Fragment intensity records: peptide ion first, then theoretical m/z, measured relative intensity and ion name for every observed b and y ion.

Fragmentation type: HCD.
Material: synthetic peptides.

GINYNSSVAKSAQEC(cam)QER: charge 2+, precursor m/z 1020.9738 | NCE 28
1) 1007.421 → 100 y8+
2) 1206.553 → 65 y10+
3) 935.921 → 58 y16++
4) 1135.516 → 39 y9+
5) 878.900 → 26 y15++
6) 285.156 → 24 b3+
7) 592.251 → 23 y4+
8) 920.389 → 22 y7+
9) 797.368 → 21 y14++
10) 849.352 → 18 y6+
11) 721.293 → 17 y5+
12) 1305.622 → 17 y11+
13) 1392.654 → 17 y12+
14) 740.346 → 15 y13++
15) 175.119 → 14 y1+
16) 1479.686 → 13 y13+
17) 835.394 → 12 b8+
18) 1121.559 → 10 b11+
19) 1034.526 → 8 b10+
20) 906.432 → 8 b9+
21) 649.294 → 7 b6+
22) 562.262 → 7 b5+
23) 1593.729 → 7 y14+
24) 1320.654 → 7 b13+
25) 1192.596 → 6 b12+
26) 304.162 → 6 y2+
27) 448.219 → 4 b4+
28) 1449.697 → 4 b14+
29) 736.326 → 4 b7+
30) 432.220 → 3 y3+
31) 171.113 → 2 b2+

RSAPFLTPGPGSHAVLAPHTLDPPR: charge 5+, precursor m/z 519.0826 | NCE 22
1) 606.992 → 100 y18+++
2) 672.383 → 29 b6+
3) 559.299 → 28 b5+
4) 369.224 → 25 y3+
5) 387.219 → 22 b7++
6) 640.674 → 14 y19+++
7) 773.430 → 9 b7+
8) 336.695 → 9 b6++
9) 574.641 → 7 y17+++
10) 555.634 → 7 y16+++
11) 484.251 → 4 y4+
12) 315.178 → 4 b3+
13) 466.751 → 2 y8++
14) 698.383 → 2 y6+
15) 412.230 → 1 b4+
16) 678.369 → 1 y20+++
17) 502.270 → 1 y9++
18) 558.812 → 1 y10++
19) 597.336 → 1 y5+
20) 206.619 → 1 b4++
21) 280.153 → 1 b5++
22) 175.119 → 1 y1+
23) 643.864 → 1 y12++
24) 523.283 → 1 y15+++
25) 349.695 → 1 y6++
26) 504.276 → 1 y14+++
27) 932.495 → 1 y8+
28) 832.947 → 1 y16++
29) 475.265 → 1 y13+++
30) 712.394 → 1 y13++
31) 861.458 → 1 y17++
32) 464.256 → 1 b9++

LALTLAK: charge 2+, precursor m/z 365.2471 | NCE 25
1) 545.366 → 100 y5+
2) 616.403 → 88 y6+
3) 185.128 → 39 b2+
4) 432.282 → 24 y4+
5) 218.150 → 15 y2+
6) 331.234 → 12 y3+
7) 399.260 → 7 b4+
8) 147.113 → 5 y1+
9) 273.186 → 3 y5++
10) 298.213 → 2 b3+
11) 308.705 → 1 y6++
12) 512.344 → 1 b5+
13) 216.644 → 1 y4++

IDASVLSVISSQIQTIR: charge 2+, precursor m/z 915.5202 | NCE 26
1) 1045.600 → 100 y9+
2) 932.516 → 82 y8+
3) 1231.700 → 56 y11+
4) 845.484 → 39 y7+
5) 486.256 → 38 b5+
6) 1344.785 → 38 y12+
7) 1144.668 → 26 y10+
8) 517.309 → 26 y4+
9) 389.251 → 26 y3+
10) 630.393 → 20 y5+
11) 785.440 → 19 b8+
12) 175.119 → 18 y1+
13) 599.340 → 17 b6+
14) 758.452 → 17 y6+
15) 898.524 → 11 b9+
16) 686.372 → 8 b7+
17) 387.187 → 8 b4+
18) 288.203 → 8 y2+
19) 300.155 → 6 b3+
20) 985.556 → 4 b10+
21) 1313.731 → 4 b13+
22) 229.118 → 4 b2+
23) 1443.853 → 4 y13+
24) 1200.647 → 3 b12+
25) 1441.790 → 2 b14+
26) 1530.885 → 1 y14+
27) 801.465 → 1 y15++
28) 672.896 → 1 y12++
29) 1542.837 → 1 b15+
30) 1072.589 → 1 b11+
31) 1655.921 → 1 b16+
32) 1601.922 → 1 y15+
33) 572.838 → 1 y10++
34) 765.946 → 1 y14++
35) 616.354 → 1 y11++

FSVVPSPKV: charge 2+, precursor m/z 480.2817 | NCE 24
1) 527.319 → 100 y5+
2) 725.456 → 37 y7+
3) 626.387 → 32 y6+
4) 235.108 → 24 b2+
5) 334.176 → 24 b3+
6) 812.488 → 20 y8+
7) 433.245 → 19 b4+
8) 343.234 → 13 y3+
9) 264.163 → 3 y5++
10) 430.266 → 3 y4+
11) 313.697 → 1 y6++
12) 617.329 → 1 b6+
13) 246.181 → 1 y2+
14) 363.231 → 1 y7++
15) 530.297 → 1 b5+
16) 118.086 → 1 y1+
17) 842.477 → 1 b8+
18) 406.747 → 1 y8++
19) 714.382 → 1 b7+
20) 421.742 → 1 b8++

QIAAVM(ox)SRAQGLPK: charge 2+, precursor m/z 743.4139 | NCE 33
1) 244.166 → 100 y2+
2) 1242.662 → 27 b12+
3) 242.150 → 16 b2+
4) 1244.678 → 15 y12+
5) 147.113 → 11 y1+
6) 313.187 → 10 b3+
7) 622.843 → 9 y12++
8) 1072.557 → 8 b10+
9) 1003.535 → 6 y9+
10) 1102.604 → 6 y10+
11) 1173.641 → 6 y11+
12) 384.224 → 5 b4+
13) 414.271 → 5 y4+
14) 856.500 → 5 y8+
15) 565.293 → 4 b11++
16) 1129.578 → 3 b11+
17) 587.324 → 3 y11++
18) 536.782 → 3 b10++
19) 357.250 → 2 y3+
20) 769.468 → 2 y7+
21) 670.361 → 2 b13++
22) 621.835 → 2 b12++
23) 551.805 → 1 y10++
24) 542.330 → 1 y5+
25) 873.461 → 1 b8+
26) 483.293 → 1 b5+

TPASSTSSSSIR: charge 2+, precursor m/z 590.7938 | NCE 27
1) 540.270 → 100 y11++
2) 911.443 → 56 y9+
3) 982.480 → 47 y10+
4) 824.411 → 37 y8+
5) 737.379 → 26 y7+
6) 270.145 → 25 b3+
7) 199.108 → 25 b2+
8) 636.331 → 22 y6+
9) 357.177 → 15 b4+
10) 549.299 → 8 y5+
11) 444.209 → 6 b5+
12) 491.744 → 5 y10++
13) 1079.533 → 5 y11+
14) 462.267 → 4 y4+
15) 175.119 → 4 y1+
16) 545.257 → 3 b6+
17) 375.235 → 2 y3+
18) 632.289 → 1 b7+
19) 288.203 → 1 y2+
20) 412.709 → 1 y8++

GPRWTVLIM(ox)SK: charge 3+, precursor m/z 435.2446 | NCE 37
1) 381.180 → 100 y3+
2) 598.310 → 76 b5+
3) 494.264 → 74 y4+
4) 234.145 → 62 y2+
5) 607.348 → 55 y5+
6) 311.183 → 37 b3+
7) 697.378 → 33 b6+
8) 147.113 → 32 y1+
9) 497.262 → 20 b4+
10) 304.178 → 6 y5++
11) 155.081 → 6 b2+
12) 810.462 → 5 b7+
13) 706.417 → 4 y6+
14) 299.658 → 3 b5++
15) 247.636 → 2 y4++
16) 249.135 → 2 b4++

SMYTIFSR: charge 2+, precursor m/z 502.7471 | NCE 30
1) 786.414 → 100 y6+
2) 623.351 → 63 y5+
3) 522.303 → 33 y4+
4) 219.080 → 26 b2+
5) 409.219 → 25 y3+
6) 175.119 → 6 y1+
7) 262.151 → 5 y2+
8) 382.143 → 5 b3+
9) 483.191 → 2 b4+
10) 393.711 → 2 y6++
11) 917.455 → 1 y7+
12) 261.655 → 1 y4++